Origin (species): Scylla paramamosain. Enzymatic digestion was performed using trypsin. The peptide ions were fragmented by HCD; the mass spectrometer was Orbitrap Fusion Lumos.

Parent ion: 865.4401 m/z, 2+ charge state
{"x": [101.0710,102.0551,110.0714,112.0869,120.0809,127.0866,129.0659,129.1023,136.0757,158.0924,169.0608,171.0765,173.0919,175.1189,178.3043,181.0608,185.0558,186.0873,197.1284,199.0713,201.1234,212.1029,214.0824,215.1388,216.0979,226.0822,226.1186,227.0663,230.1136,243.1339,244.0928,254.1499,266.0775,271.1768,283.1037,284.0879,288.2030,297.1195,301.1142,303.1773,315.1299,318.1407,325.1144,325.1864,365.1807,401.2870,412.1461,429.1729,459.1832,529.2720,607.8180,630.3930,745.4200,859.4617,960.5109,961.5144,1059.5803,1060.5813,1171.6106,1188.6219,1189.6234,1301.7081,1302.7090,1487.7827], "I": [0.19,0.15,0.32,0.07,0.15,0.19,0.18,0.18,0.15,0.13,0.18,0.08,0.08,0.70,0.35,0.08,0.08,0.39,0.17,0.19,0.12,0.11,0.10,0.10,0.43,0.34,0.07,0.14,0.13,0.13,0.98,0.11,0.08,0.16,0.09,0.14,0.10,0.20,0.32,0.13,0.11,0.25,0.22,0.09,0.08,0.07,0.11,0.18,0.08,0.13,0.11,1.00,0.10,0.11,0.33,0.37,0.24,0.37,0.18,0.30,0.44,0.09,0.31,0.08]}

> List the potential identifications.
NEGQIEVTNDGATILR (0.99)

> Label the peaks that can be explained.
{"Q immonium": 101.0710, "E immonium": 102.0551, "R-NH3 immonium": 112.0869, "int. GA": 129.0659, "y1-NH3": 158.0924, "int. AT": 173.0919, "y1": 175.1189, "int. GQ": 186.0873, "int. TI-H2O": 197.1284, "int. VT": 201.1234, "int. GAT-H2O": 212.1029, "int. TI": 215.1388, "a2": 216.0979, "b2-H2O": 226.0822, "b2-NH3": 227.0663, "int. GAT": 230.1136, "int. IE": 243.1339, "b2": 244.0928, "y2-NH3": 271.1768, "b3-H2O": 283.1037, "b3-NH3": 284.0879, "y2": 288.2030, "int. EGQ-H2O": 297.1195, "b3": 301.1142, "int. EGQ": 315.1299, "y3": 401.2870, "b4-NH3": 412.1461, "b4": 429.1729, "y6": 630.3930, "y7": 745.4200, "y8": 859.4617, "y9": 960.5109, "y9 13C": 961.5144, "y10": 1059.5803, "y11": 1188.6219, "y11 13C": 1189.6234, "y12": 1301.7081}

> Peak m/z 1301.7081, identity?
The signal at m/z 1301.7081 is annotated y12: the last 12 residues (IEVTNDGATILR), charge 1+.

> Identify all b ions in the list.
b2, b3 and b4.

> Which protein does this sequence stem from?
T-complex protein 1 subunit beta (O3P69_019306, A0AAW0SX82), residues 45 to 60.

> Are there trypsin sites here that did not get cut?
Missed cleavages: none.